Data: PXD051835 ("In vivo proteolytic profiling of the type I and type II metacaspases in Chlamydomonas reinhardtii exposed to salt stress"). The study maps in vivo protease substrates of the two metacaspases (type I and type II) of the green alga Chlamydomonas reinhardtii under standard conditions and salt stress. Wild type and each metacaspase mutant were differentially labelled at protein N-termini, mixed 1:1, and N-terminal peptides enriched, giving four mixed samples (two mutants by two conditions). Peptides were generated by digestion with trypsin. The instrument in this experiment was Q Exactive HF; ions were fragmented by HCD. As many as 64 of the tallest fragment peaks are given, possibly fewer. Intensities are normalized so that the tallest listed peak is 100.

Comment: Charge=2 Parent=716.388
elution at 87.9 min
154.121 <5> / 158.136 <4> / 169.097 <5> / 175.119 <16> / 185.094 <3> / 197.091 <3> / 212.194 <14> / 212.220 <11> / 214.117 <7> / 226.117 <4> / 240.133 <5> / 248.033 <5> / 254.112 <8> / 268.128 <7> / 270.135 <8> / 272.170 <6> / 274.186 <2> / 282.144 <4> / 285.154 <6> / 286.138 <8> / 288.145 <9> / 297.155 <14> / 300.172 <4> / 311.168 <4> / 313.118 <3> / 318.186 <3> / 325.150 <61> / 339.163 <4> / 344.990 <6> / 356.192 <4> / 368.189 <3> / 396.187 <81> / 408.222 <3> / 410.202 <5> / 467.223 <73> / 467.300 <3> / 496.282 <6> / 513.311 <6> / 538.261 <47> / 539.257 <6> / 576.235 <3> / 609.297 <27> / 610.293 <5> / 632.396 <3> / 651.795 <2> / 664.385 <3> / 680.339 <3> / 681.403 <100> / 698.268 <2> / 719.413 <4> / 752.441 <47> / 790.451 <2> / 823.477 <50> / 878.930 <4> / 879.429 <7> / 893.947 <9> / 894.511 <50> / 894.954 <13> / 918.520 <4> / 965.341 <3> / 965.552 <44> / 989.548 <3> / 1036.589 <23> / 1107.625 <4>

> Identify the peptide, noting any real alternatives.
{"(pyro)-QAAAAAAAAAPAPAAVR": "firm, 99%"}

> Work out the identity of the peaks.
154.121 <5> [n/a] / 158.136 <4> [n/a] / 169.097 <5> [int. AP] / 175.119 <16> [y1] / 185.094 <3> [n/a] / 197.091 <3> [n/a] / 212.194 <14> [n/a] / 212.220 <11> [n/a] / 214.117 <7> [int. AAA] / 226.117 <4> [a3] / 240.133 <5> [int. AAP] / 248.033 <5> [n/a] / 254.112 <8> [b3] / 268.128 <7> [n/a] / 270.135 <8> [n/a] / 272.170 <6> [n/a] / 274.186 <2> [y2] / 282.144 <4> [n/a] / 285.154 <6> [int. AAAA] / 286.138 <8> [n/a] / 288.145 <9> [n/a] / 297.155 <14> [a4] / 300.172 <4> [n/a] / 311.168 <4> [int. AAAP] / 313.118 <3> [n/a] / 318.186 <3> [n/a] / 325.150 <61> [b4] / 339.163 <4> [n/a] / 344.990 <6> [n/a] / 356.192 <4> [n/a] / 368.189 <3> [a5] / 396.187 <81> [b5] / 408.222 <3> [int. PAPAA] / 410.202 <5> [n/a] / 467.223 <73> [b6] / 467.300 <3> [n/a] / 496.282 <6> [y5-NH3] / 513.311 <6> [y5] / 538.261 <47> [b7] / 539.257 <6> [n/a] / 576.235 <3> [n/a] / 609.297 <27> [b8] / 610.293 <5> [n/a] / 632.396 <3> [n/a] / 651.795 <2> [n/a] / 664.385 <3> [n/a] / 680.339 <3> [b9] / 681.403 <100> [y7] / 698.268 <2> [n/a] / 719.413 <4> [n/a] / 752.441 <47> [y8] / 790.451 <2> [n/a] / 823.477 <50> [y9] / 878.930 <4> [n/a] / 879.429 <7> [n/a] / 893.947 <9> [n/a] / 894.511 <50> [y10] / 894.954 <13> [n/a] / 918.520 <4> [n/a] / 965.341 <3> [n/a] / 965.552 <44> [y11] / 989.548 <3> [n/a] / 1036.589 <23> [y12] / 1107.625 <4> [y13]

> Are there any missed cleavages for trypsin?
None.

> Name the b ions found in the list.
b3, b4, b5, b6, b7, b8 and b9.

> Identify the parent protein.
SCD domain-containing protein (CHLRE_17g736400v5, A0A2K3CRF0), residues 1809 to 1825.